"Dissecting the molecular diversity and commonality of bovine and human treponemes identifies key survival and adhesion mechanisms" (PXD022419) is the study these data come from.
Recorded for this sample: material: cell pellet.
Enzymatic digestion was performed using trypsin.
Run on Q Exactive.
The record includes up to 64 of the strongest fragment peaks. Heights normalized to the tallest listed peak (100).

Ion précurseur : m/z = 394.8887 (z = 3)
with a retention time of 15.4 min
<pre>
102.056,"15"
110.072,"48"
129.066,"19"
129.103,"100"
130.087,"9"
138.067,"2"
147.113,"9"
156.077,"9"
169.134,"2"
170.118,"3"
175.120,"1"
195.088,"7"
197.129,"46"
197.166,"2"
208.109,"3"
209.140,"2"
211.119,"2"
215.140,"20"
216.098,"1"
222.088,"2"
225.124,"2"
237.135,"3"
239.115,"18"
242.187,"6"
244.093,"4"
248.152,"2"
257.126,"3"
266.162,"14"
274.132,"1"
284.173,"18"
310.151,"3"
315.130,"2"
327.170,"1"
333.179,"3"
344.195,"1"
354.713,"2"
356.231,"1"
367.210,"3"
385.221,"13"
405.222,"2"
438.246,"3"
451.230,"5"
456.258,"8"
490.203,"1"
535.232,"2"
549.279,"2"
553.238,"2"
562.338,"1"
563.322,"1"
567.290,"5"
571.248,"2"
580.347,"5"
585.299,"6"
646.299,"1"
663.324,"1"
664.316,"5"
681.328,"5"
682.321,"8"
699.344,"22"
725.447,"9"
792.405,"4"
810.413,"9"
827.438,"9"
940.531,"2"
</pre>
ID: EILKNEATHK (confidence 0.99)
Modifications: none
Molecular formula: C51H87N15O17
Monoisotopic mass: 1181.6404 Da
Error: +3.2 ppm
Cleavages seen: 8 of 9
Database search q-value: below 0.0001
Protein match: C4-type zinc ribbon domain-containing protein (HMPREF9195_02183, A0AA87NQI1)
Neutral mass: 1181.644 Da
Fragment ions:
102.056 a1
110.072 imm. H
129.103 y1-H2O
130.087 y1-NH3
147.113 y1
211.119 int. TH-CO
215.140 a2
216.098 int. NE-CO
225.124 b2-H2O
239.115 int. TH
242.187 int. LK
244.093 int. NE
266.162 y2-H2O
284.173 y2
310.151 int. ATH
315.130 int. NEA
356.231 int. LKN
367.210 y3-H2O
385.221 y3
405.222 y7-H2O²⁺
438.246 y4-H2O
456.258 y4
567.290 y5-H2O
580.347 b5-H2O
585.299 y5
681.328 y6-H2O
682.321 y6-NH3
699.344 y6
810.413 y7-NH3
827.438 y7
940.531 y8